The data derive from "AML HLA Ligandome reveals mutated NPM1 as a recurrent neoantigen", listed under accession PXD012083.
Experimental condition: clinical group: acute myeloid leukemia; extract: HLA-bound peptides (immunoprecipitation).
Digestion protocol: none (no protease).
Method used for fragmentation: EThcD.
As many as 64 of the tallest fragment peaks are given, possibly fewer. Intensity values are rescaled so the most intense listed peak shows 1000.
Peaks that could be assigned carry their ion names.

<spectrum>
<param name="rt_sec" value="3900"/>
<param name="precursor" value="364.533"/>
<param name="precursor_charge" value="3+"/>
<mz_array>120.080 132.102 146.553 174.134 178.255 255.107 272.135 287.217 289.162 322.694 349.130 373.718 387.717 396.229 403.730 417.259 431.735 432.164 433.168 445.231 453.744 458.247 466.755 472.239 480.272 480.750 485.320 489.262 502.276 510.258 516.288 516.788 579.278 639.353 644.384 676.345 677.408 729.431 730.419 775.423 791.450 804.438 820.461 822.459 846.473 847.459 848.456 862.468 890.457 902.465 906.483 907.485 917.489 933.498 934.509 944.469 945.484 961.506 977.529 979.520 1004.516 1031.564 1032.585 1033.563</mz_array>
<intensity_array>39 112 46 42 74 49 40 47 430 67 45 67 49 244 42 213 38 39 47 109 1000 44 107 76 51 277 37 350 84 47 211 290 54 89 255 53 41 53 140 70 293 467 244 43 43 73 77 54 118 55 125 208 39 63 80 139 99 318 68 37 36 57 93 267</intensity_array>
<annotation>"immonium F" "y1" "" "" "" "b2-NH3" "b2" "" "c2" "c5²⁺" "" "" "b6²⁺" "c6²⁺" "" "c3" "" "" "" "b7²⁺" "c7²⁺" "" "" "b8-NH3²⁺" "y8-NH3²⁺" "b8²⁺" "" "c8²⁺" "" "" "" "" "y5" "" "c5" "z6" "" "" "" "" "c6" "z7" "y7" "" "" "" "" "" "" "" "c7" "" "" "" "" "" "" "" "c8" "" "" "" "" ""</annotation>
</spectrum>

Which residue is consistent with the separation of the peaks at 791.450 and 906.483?
It works out to 115.033, which fits aspartate (D) (residue mass 115.027).

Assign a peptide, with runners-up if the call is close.
DRKINFDAL
Certainty: 99%

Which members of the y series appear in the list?
y1, y5 and y7.

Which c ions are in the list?
c2, c3, c5, c6, c7 and c8.

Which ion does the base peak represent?
That peak, m/z 453.744, is c7²⁺: the first 7 residues (DRKINFD), charge 2+.